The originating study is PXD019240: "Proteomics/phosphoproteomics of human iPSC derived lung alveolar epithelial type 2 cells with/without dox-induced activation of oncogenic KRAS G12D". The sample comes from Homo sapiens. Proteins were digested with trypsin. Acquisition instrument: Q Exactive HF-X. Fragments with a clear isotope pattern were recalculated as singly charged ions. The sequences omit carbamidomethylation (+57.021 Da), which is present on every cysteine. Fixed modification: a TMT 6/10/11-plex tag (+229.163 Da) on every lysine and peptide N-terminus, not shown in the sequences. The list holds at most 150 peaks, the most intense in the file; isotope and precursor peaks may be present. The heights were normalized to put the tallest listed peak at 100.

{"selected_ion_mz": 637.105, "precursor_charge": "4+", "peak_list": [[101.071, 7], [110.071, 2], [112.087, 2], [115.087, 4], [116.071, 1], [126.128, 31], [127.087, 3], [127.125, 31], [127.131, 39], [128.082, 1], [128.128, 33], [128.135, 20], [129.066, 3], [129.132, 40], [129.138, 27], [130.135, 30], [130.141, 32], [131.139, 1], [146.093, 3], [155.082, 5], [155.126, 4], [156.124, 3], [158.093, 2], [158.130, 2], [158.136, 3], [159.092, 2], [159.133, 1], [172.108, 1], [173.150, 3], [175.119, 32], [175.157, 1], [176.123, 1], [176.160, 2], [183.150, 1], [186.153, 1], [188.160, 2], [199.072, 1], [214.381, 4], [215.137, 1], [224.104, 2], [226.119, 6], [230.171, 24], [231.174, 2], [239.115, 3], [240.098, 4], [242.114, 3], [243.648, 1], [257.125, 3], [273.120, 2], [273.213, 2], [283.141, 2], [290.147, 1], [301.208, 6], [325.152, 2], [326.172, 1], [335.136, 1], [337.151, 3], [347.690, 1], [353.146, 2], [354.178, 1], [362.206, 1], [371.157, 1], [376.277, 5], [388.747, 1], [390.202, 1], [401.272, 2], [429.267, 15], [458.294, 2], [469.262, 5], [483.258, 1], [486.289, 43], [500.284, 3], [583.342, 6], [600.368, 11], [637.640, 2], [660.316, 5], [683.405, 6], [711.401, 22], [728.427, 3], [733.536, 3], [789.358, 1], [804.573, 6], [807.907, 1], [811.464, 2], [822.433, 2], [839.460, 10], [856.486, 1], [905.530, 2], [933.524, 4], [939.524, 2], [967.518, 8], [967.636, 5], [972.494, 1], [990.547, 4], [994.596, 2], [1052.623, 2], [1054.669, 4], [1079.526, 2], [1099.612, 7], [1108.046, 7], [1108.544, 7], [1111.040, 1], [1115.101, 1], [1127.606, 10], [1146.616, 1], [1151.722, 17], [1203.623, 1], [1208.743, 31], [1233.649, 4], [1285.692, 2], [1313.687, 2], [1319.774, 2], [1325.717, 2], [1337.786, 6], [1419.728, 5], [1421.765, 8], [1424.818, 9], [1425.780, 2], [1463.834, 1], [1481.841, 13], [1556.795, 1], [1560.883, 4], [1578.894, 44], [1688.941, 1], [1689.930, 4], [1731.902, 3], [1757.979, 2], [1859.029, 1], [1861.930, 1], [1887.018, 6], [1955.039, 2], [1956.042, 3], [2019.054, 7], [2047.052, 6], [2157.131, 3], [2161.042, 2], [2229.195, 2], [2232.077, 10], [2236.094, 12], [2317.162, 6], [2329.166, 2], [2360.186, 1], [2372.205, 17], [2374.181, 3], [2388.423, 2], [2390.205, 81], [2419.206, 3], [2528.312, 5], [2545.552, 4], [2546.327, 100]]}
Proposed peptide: AQGPQQQPGSEGPSYAKK (almost certain)
Bond coverage: 17 of 17; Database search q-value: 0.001; Source protein: Mitochondrial import inner membrane translocase subunit TIM50 (TIMM50, Q3ZCQ8); Protein positions: 48-65
Identified fragments:
* 376.277 = y1
* 733.536 = y2
* 804.573 = y3
* 967.636 = y4
* 1054.669 = y5
* 1151.722 = y6
* 1208.743 = y7
* 1337.786 = y8
* 1424.818 = y9
* 1481.841 = y10
* 1578.894 = y11
* 301.208 = b1
* 429.267 = b2
* 486.289 = b3
* 583.342 = b4
* 711.401 = b5
* 839.460 = b6
* 967.518 = b7
* 1319.774 = y8-H2O
* 1463.834 = y10-H2O
* 1560.883 = y11-H2O
* 1688.941 = y12-H2O
* 1689.930 = y12-NH3
* 469.262 = b3-NH3
* 822.433 = b6-NH3
* 273.213 = a1
* 401.272 = a2
* 458.294 = a3
* 683.405 = a5
* 811.464 = a6
* 939.524 = a7
* 224.104 = int. PGS-H2O
* 242.114 = int. PGS
* 283.141 = int. QGP
* 354.178 = int. PQQ
* 371.157 = int. PGSE
* 101.071 = immonium Q
* 230.171 = tag ion
* 126.128 = tag reporter
* 127.125 = tag reporter
* 127.131 = tag reporter
* 128.128 = tag reporter
* 128.135 = tag reporter
* 129.132 = tag reporter
* 129.138 = tag reporter
* 130.135 = tag reporter
* 130.141 = tag reporter
* 131.139 = tag reporter
* 231.174 = tag ion isotope